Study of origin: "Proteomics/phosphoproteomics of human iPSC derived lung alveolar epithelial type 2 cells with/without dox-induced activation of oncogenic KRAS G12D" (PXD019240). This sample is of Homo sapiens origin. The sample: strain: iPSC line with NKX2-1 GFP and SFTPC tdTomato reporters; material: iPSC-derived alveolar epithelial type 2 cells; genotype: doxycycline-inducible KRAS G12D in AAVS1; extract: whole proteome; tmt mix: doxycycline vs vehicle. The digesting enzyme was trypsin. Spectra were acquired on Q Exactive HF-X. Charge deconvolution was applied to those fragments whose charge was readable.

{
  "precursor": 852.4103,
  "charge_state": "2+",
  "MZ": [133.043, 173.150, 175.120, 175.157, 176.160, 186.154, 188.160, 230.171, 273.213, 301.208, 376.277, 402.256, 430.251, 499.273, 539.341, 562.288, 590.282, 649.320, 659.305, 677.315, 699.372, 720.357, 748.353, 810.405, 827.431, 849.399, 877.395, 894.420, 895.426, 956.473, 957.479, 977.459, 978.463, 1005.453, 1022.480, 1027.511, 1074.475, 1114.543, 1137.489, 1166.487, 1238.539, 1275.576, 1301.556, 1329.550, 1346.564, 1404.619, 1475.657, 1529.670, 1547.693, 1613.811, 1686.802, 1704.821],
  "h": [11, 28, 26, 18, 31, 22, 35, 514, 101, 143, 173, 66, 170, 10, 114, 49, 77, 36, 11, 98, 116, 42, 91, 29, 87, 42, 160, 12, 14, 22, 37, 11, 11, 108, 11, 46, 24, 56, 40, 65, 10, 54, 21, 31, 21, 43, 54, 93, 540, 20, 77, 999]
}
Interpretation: [TMT6plex]-AEC[Carbamidomethyl]SAEQC[Carbamidomethyl]YK[TMT6plex]
ID confidence: very high
Could also be: none in contention
Precursor mass error: +0.0 ppm; Intensity explained: 51%; Bond coverage: 9 of 9; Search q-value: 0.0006; Organism: Homo sapiens; Measured neutral mass: 1702.806 Da
Assignments: intact tag at 230.171; y1 at 376.277; b2 at 430.251; b6 at 877.395; b1 at 301.208; y3 at 699.372; y2 at 539.341; b7 at 1005.453; a1 at 273.213; b4 at 677.315; b5 at 748.353; y4 at 827.431; b3 at 590.282; a2 at 402.256; y7 at 1114.543; a3 at 562.288; y6 at 1027.511; a5 at 720.357; a6 at 849.399; a4 at 649.320; y4-NH3 at 810.405; y5 at 956.473; C(cam) immonium at 133.043; a7 M+1 at 978.463; b4-H2O at 659.305; a7 at 977.459